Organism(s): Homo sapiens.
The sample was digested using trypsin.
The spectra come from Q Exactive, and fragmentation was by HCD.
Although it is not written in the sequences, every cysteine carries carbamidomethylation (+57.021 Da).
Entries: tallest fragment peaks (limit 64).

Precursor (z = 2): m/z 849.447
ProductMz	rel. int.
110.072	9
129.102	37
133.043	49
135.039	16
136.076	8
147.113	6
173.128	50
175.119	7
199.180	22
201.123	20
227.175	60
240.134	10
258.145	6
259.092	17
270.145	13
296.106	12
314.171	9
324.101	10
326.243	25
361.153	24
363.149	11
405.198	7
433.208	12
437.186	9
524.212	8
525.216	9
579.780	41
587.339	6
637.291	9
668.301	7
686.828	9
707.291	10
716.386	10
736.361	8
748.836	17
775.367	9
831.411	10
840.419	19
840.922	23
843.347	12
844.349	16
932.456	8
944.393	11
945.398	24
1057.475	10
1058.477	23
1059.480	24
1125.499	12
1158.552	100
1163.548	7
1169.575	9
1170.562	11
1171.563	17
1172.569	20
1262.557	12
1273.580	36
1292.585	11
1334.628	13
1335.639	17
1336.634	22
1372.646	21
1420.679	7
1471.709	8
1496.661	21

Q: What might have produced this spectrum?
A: LLVVDPETDEHFKR
Probability: 99%
Alternatives: none

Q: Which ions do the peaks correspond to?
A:
1158.552	y9+
227.175	b2+
579.780	y9++
1273.580	y10+
326.243	b3+
199.180	a2+
1372.646	y11+
716.386	y5+
831.411	y6+
686.828	y11++
314.171	internal VVD
637.291	y10++
110.072	immonium H
736.361	y12++
1471.709	y12+
932.456	y7+
175.119	y1+
587.339	y4+

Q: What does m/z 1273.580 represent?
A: For m/z 1273.580, the assignment is y10+: the last 10 residues (DPETDEHFKR), charge 1+.

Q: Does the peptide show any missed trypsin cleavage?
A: Yes; the enzyme missed 1, after K13.